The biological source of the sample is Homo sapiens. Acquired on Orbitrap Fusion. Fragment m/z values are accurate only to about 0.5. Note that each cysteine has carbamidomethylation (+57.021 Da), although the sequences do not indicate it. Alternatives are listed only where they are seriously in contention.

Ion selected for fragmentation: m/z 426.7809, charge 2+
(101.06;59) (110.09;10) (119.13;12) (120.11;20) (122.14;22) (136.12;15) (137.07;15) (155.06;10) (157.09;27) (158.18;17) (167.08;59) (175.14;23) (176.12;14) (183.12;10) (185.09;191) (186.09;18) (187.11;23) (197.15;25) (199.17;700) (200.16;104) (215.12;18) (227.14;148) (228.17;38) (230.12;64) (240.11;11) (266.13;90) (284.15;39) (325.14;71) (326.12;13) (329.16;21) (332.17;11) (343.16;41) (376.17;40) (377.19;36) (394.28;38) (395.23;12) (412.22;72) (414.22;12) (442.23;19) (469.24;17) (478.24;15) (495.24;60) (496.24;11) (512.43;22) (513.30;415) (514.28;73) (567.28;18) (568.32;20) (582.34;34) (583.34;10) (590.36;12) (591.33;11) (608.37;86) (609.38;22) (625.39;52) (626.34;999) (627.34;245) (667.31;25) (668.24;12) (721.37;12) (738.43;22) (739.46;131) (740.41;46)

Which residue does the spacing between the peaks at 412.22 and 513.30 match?
The spacing comes out at 101.08. That corresponds to threonine (T), residue mass 101.05.

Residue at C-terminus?
Arginine, R.

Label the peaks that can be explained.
{"185.09": "y1 +R[Label:13C(6)15N(4)]", "412.22": "y3 +NI", "513.30": "y4 +T", "626.34": "y5 +L", "739.46": "y6 +L", "227.14": "b2 +IL", "167.08": "y1-H2O", "394.28": "y3-H2O", "495.24": "y4-H2O", "608.37": "y5-H2O", "199.17": "a2", "514.28": "y4 iso1", "627.34": "y5 iso1", "740.41": "y6 iso1"}

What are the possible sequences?
ILLTNIR[Label:13C(6)15N(4)] (very high)

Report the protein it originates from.
Bifunctional coenzyme A synthase (COASY, Q13057), residues 85 to 91.

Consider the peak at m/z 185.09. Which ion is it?
For m/z 185.09, the assignment is y1: the last residue (R), charge 1+.

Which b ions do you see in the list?
b2.